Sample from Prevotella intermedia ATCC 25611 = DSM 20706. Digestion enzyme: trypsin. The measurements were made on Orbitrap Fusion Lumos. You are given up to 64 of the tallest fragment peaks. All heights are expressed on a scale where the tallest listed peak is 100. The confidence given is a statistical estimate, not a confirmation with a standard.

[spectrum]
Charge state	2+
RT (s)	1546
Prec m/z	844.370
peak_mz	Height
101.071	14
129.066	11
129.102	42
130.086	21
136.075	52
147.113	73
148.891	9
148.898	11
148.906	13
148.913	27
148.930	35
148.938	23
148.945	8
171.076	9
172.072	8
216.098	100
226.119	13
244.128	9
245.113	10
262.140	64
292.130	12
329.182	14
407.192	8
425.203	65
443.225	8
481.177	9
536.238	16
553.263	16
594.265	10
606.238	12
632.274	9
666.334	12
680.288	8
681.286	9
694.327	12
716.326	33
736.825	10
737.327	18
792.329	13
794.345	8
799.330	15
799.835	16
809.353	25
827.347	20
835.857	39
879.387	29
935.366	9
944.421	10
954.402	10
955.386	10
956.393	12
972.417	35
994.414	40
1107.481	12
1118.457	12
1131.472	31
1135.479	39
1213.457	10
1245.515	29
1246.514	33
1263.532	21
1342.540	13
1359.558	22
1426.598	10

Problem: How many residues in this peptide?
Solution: 13 amino acid residues.

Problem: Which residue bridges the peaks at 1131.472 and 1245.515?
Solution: It works out to 114.043, which fits asparagine (N) (residue mass 114.043).

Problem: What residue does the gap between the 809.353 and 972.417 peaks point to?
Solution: Gap: 163.064 | Match: tyrosine (Y) | Residue mass: 163.063

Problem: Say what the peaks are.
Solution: imm. Q 101.07; y1-18 129.10; y1-17 130.09; imm. Y 136.08; y1 147.11; b2 216.10; y2-18 244.13; y2-17 245.11; y2 262.14; internal YQ 292.13; b3 329.18; y3-18 407.19; y3 425.20; b4 443.23; internal NNHD 481.18; y4-17 536.24; y4 553.26; b10^2+ 632.27; a6 666.33; y10^2+ 680.29; b6 694.33; y5 716.33; y11^2+ 736.83; b7-17 792.33; b7 809.35; prec-17^2+ 835.86; y6 879.39; a8 944.42; b8-18 954.40; b8-17 955.39; b8-17 iso1 956.39; b8 972.42; y7 994.41; a9 1107.48; b9-17 1118.46; y8 1131.47; b9 1135.48; y9 1245.52; b10-17 1246.51; b10 1263.53; y10-17 1342.54; y10 1359.56; b11 1426.60

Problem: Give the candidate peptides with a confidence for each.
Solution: TNLNNHDYYQYDK
Confidence: 99%

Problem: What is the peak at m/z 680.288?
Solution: You are looking at y10^2+ at m/z 680.288, which corresponds to the last 10 residues (NNHDYYQYDK), charge 2+.

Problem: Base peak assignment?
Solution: m/z: 216.098 | Ion: b2 | Description: the first 2 residues (TN), charge 1+

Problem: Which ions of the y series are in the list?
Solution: y1, y2, y3, y4, y5, y6, y7, y8, y9, y10 and y11.

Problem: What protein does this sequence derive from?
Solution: Carboxypeptidase-like regulatory domain-containing protein (CTM53_12070, A0AAJ3VEC8), residues 147 to 159; it is shared, with other genes numbering 4.